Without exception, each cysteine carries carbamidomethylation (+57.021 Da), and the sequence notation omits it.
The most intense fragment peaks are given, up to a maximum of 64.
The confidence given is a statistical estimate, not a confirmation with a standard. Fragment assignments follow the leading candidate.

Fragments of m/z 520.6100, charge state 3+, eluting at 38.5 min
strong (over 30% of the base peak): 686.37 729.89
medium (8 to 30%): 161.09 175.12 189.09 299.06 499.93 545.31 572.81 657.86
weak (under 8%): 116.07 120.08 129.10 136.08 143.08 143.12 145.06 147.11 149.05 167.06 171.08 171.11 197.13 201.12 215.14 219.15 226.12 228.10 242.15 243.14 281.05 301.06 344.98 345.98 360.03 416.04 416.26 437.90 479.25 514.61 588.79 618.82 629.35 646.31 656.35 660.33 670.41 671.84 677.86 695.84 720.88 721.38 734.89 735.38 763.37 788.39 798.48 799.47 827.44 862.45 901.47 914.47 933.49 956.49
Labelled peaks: 175.12 (y1 +R), 416.26 (y3 +IQ), 545.31 (y4 +E), 660.33 (y5 +D), 788.39 (y6 +Q), 572.81 (y9²⁺ +SRL), 629.35 (y10²⁺ +L), 657.86 (y11²⁺ +G), 686.37 (y12²⁺ +G), 729.89 (y13²⁺ +S), 189.09 (b2 +TS), 677.86 (y12-NH3²⁺), 720.88 (y13-H2O²⁺), 721.38 (y13-NH3²⁺), 171.08 (b2-H2O), 228.10 (b3-H2O), 161.09 (a2), 514.61 (precursor-H2O³⁺), 143.12 (GL-CO internal), 145.06 (SG internal), 171.11 (GL internal), 201.12 (LS internal), 215.14 (EI-CO internal), 242.15 (LQ internal), 243.14 (EI internal)
Best match: TSGGLSRLQDEIQR (99%)
Modified residues: none; Theoretical neutral mass: 1558.8063 Da; Precursor mass error: +1.2 ppm; Matched intensity: 60%; Source protein: Cingulin (CGN, Q9P2M7); Position in protein: 904-917

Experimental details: Species sampled: Homo sapiens. The digesting enzyme was trypsin. The fragments were produced by HCD.